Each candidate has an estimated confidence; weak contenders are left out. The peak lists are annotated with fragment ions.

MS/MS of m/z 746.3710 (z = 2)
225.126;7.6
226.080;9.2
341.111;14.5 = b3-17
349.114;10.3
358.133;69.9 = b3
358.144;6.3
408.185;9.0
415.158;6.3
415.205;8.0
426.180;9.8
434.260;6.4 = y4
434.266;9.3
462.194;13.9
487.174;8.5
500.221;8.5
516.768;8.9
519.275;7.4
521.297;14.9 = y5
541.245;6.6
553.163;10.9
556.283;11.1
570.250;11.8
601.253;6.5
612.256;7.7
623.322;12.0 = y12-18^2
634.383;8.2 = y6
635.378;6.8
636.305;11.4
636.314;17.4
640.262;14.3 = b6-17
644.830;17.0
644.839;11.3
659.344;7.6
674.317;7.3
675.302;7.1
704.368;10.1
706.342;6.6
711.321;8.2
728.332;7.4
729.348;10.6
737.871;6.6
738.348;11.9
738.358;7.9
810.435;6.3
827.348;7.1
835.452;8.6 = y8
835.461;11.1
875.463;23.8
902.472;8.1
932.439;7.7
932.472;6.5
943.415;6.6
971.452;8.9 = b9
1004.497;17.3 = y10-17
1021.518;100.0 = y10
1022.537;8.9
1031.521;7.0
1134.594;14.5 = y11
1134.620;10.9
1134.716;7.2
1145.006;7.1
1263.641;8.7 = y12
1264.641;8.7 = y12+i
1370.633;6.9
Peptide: NNEIGESNISISSK 99%
Mods: none | Monoisotopic mass: 1490.7213 Da | Matched intensity: 40% | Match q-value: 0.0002 | From protein: Carboxypeptidase regulatory-like domain-containing protein (NEF87_001536, A0ABY6HP01) | Taxon: Candidatus Lokiarchaeum

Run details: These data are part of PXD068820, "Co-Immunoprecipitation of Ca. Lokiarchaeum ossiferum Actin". The sample was prepared from Candidatus Lokiarchaeum ossiferum. Experimental condition: material: formaldehyde-crosslinked cell lysate; treatment: IgG beads (control); extract: immunoprecipitation, on-bead digest. Cleaved with trypsin. Acquisition was done on timsTOF HT.